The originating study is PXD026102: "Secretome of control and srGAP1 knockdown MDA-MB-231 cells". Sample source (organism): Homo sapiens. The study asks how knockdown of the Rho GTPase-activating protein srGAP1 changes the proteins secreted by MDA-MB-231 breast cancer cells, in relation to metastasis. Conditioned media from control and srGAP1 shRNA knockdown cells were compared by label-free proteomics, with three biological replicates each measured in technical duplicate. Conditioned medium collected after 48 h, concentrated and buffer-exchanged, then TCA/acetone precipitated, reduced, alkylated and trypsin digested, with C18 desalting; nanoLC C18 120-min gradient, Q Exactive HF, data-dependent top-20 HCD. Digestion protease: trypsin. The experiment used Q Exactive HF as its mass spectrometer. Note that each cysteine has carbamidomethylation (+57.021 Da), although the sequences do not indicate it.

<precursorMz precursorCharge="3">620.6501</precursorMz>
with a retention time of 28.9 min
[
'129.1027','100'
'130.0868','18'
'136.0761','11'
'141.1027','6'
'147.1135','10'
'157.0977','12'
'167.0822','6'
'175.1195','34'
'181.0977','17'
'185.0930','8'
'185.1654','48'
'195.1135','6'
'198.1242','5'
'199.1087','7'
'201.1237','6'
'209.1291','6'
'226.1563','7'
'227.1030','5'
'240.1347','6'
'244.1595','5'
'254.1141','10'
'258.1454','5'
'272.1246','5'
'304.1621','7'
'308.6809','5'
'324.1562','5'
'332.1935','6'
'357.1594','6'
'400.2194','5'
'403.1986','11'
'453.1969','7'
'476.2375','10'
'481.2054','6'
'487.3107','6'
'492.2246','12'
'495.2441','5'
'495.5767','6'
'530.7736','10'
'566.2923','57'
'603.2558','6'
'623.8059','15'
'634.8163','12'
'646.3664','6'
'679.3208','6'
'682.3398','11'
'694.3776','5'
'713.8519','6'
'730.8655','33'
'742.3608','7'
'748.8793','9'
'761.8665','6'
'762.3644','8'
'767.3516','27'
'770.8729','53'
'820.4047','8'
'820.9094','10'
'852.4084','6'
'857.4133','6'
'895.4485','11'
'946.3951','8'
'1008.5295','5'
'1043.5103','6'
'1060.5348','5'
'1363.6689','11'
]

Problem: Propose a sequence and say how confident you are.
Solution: KPSSPPEELKFQCGQK 99%

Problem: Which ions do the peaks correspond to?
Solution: y1-H2O (129.10); y1-NH3 (130.09); y1 (147.11); b3(2+) (157.10); b2-NH3 (209.13); b2 (226.16); b5-H2O(2+) (240.13); internal PSS-H2O (254.11); y2-NH3 (258.15); internal PSS (272.12); internal PPE (324.16); y3 (332.19); b4 (400.22); internal PPEE (453.20); y4 (492.22); y5-NH3 (603.26); y11(2+) (682.34); internal PPEELK (694.38); y12(2+) (730.87); y6 (767.35); b8 (852.41); b15(2+) (857.41); y7 (895.45); y8 (1008.53); y11 (1363.67)

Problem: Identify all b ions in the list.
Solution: b2, b3, b4, b8 and b15.